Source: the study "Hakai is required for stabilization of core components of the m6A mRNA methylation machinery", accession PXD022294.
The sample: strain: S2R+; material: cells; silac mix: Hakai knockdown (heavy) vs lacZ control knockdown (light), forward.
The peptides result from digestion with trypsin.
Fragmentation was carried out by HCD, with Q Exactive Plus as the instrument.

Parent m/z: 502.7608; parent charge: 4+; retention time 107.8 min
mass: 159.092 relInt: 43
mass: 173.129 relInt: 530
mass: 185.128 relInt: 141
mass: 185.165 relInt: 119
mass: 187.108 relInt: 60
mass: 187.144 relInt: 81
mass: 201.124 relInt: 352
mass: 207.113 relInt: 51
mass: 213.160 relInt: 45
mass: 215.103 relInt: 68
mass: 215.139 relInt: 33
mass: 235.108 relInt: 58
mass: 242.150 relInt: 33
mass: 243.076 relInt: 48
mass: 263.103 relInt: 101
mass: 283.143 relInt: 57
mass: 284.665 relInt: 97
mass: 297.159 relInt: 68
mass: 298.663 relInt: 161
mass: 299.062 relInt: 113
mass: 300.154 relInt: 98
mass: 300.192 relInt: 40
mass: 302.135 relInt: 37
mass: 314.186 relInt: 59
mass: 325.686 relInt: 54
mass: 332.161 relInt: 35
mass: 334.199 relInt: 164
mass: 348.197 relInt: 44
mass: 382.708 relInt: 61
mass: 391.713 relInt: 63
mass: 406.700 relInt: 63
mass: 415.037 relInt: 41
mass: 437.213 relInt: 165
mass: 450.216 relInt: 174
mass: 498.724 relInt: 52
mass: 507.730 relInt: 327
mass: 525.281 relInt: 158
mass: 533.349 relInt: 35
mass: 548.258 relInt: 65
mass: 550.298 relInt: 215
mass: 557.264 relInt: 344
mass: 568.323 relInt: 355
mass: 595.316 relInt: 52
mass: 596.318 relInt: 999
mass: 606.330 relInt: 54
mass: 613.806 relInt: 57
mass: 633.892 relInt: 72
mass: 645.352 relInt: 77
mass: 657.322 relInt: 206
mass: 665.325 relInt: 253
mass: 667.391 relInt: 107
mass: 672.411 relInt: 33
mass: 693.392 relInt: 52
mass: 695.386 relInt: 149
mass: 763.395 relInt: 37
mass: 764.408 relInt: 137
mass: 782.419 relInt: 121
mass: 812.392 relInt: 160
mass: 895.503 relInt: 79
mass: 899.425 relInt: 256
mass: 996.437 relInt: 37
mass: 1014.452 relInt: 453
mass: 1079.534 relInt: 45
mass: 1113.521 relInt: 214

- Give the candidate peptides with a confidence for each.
  FR(+10.01)PNAVSLVDSFDLHDR(+10.01)
Estimated confidence: confident, 99%

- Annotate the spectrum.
  596.318 (b5), 173.129 (int SL-CO), 1014.452 (y8), 568.323 (a5), 201.124 (int SL), 557.264 (y9++), 507.730 (y8++), 899.425 (y7), 665.325 (y5), 550.298 (y4), 1113.521 (y9), 657.322 (y11++), 450.216 (y7++), 437.213 (y3), 298.663 (b5++), 812.392 (y6), 525.281 (b4), 695.386 (b6), 185.128 (y1), 764.408 (b7-H2O), 782.419 (b7), 185.165 (int LV-CO), 667.391 (a6), 263.103 (int FD), 300.154 (y2), 895.503 (b8), 215.103 (int VD), 297.159 (b2-NH3), 548.258 (y9-H2O++), 391.713 (b7++), 406.700 (y6++), 382.708 (b7-H2O++), 187.108 (int VS), 314.186 (b2), 235.108 (int SF), 613.806 (y10++), 498.724 (y8-H2O++), 207.113 (int SF-CO), 213.160 (int LV), 348.197 (b6++), 300.192 (int VSL), 302.135 (int VDS), 996.437 (y8-H2O)

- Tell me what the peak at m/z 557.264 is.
  m/z 557.264 is assigned as y9++, that is, the last 9 residues (VDSFDLHDR), charge 2+.

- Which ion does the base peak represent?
  m/z 596.318 represents b5, namely the first 5 residues (FRPNA), charge 1+.

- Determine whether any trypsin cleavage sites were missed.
  None were missed.